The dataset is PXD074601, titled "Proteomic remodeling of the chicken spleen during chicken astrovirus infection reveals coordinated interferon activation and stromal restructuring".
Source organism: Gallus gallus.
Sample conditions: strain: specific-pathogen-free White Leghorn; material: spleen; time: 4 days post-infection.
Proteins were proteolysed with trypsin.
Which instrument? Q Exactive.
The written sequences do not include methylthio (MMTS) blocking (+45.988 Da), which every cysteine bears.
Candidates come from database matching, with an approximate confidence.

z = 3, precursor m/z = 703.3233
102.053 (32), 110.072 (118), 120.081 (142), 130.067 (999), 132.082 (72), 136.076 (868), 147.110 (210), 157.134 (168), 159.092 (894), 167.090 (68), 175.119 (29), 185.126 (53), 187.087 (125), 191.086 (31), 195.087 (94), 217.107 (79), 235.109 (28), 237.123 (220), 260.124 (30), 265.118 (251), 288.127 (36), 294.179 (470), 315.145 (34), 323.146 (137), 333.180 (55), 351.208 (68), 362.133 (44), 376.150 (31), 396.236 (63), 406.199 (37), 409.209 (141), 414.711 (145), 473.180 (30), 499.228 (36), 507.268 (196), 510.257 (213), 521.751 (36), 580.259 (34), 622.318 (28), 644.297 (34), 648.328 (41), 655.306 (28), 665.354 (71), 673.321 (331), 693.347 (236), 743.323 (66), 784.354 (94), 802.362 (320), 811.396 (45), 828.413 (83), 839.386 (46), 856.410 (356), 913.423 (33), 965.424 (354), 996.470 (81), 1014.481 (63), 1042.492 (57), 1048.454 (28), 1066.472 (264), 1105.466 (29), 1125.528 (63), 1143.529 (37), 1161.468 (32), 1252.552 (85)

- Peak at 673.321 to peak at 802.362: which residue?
  The step is 129.041; glutamate (E) has residue mass 129.043 and matches it.

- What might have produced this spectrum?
  - AIGHQWYWTYEYTDFK (very high)

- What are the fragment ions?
  imm(H) 110.072, imm(F) 120.081, imm(Y) 136.076, y1 147.110, a2 157.134, imm(W) 159.092, b2 185.126, int(GH) 195.087, int(TY-CO) 237.123, int(TY) 265.118, y2 294.179, int(QW) 315.145, int(GHQ) 323.146, y3 409.209, b5 507.268, y4 510.257, b8++ 521.751, y5-H2O 655.306, a6 665.354, y5 673.321, b6 693.347, y6-H2O 784.354, y6 802.362, a7 828.413, b7-NH3 839.386, b7 856.410, y7 965.424, b8 1042.492, y8-H2O 1048.454, y8 1066.472, b9-H2O 1125.528, b9 1143.529, y9 1252.552

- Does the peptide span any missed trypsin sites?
  No missed cleavages.